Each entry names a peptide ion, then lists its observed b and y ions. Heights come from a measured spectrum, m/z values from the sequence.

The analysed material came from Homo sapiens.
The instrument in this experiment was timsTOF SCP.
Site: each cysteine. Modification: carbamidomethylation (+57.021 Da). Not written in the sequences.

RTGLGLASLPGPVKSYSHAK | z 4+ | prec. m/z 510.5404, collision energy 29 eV
218.1499 39 y2
243.1452 24 b5^2+
315.1775 39 b3
335.2057 49 b7^2+
355.2088 21 y3
428.2616 11 b4
442.2408 48 y4
460.2534 30 y8^2+
485.2831 94 b5
508.7798 29 y9^2+
537.2905 41 y10^2+
585.8170 100 y11^2+
598.3671 64 b6
605.3042 19 y5
642.3589 47 y12^2+
669.4042 28 b7
685.8750 43 y13^2+
692.3362 26 y6
721.3936 24 y14^2+
756.4363 26 b8
806.4463 15 y16^2+
820.4312 45 y7
869.5203 24 b9
1016.5524 15 y9

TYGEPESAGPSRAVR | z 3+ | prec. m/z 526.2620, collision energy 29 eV
265.1183 32 b2
322.1397 41 b3
371.7196 26 y7^2+
407.2381 22 y8^2+
450.7541 12 y9^2+
451.1823 19 b4
515.2755 27 y10^2+
563.8018 49 y11^2+
588.3576 25 y5
628.3231 37 y12^2+
656.8339 100 y13^2+
738.3655 28 y14^2+
813.4689 14 y8
1029.5436 32 y10
1126.5963 16 y11

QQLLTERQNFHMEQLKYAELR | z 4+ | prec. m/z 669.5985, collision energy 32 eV
288.2030 60 y2
370.2085 100 b3
488.2827 71 y4
640.8370 24 y10^2+
651.3461 31 y5
779.4410 92 y6
782.9007 58 y12^2+
892.4308 65 b14^2+
892.5251 23 y7
997.5425 53 b8

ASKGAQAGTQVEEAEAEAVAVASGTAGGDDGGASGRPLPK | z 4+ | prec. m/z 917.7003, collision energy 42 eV
244.1656 34 y2
344.1928 78 b4
454.3024 69 y4
470.2722 41 y10^2+
500.2645 50 b11^2+
543.2885 43 b6
564.7858 100 b12^2+
585.2991 15 y12^2+
614.3256 33 b7
629.3071 54 b13^2+
642.3206 48 y14^2+
664.8257 42 b14^2+
671.3471 41 b8
677.8391 55 y15^2+
729.3470 45 b15^2+
754.4570 17 y7
756.8737 69 y17^2+
764.8655 56 b16^2+
800.3897 32 y18^2+
825.4941 20 y8
829.3868 69 b17^2+
835.9083 58 y19^2+
864.9054 40 b18^2+
882.5156 17 y9
885.4424 50 y20^2+
900.4534 13 b10
914.4396 28 b19^2+
920.9611 25 y21^2+
939.5370 7 y10
970.4952 38 y22^2+
999.5218 15 b11
1054.5640 17 y11
1107.0377 29 b24^2+
1257.6069 35 b13
1283.6339 14 y14